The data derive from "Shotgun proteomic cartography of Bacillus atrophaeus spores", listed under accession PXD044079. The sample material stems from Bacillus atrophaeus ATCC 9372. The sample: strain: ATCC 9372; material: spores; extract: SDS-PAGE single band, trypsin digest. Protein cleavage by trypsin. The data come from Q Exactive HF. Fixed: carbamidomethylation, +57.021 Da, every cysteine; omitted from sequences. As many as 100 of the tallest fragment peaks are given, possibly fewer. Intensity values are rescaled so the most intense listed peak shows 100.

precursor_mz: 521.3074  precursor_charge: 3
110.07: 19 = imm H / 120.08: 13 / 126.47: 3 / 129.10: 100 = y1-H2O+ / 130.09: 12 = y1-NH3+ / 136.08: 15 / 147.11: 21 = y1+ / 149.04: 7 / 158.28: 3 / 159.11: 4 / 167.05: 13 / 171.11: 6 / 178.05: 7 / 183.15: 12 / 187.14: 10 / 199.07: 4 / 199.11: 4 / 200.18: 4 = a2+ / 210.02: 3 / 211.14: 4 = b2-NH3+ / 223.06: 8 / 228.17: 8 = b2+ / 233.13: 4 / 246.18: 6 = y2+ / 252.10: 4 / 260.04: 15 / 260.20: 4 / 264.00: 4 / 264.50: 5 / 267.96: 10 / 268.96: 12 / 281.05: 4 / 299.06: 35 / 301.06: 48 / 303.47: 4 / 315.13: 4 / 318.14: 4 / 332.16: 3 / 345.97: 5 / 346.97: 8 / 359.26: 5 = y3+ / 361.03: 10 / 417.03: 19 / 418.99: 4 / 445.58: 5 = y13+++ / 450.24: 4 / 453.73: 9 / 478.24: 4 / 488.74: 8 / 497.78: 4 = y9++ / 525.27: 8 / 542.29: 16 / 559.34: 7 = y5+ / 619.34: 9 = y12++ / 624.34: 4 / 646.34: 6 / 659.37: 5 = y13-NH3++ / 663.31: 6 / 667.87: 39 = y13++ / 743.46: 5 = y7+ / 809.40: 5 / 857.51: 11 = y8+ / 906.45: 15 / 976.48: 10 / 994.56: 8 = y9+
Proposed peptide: KVPTAAHNAIAELVK
Chance of being right: 0.99
PTMs: none
Monoisotopic mass: 1560.8988 Da
Share of listed intensity explained: 39%
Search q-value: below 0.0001
Protein's organism: Bacillus atrophaeus
Precursor neutral mass: 1560.900 Da
Residues the ladder does not order: K1-V2, T4-A6, A9-I10, A11-E12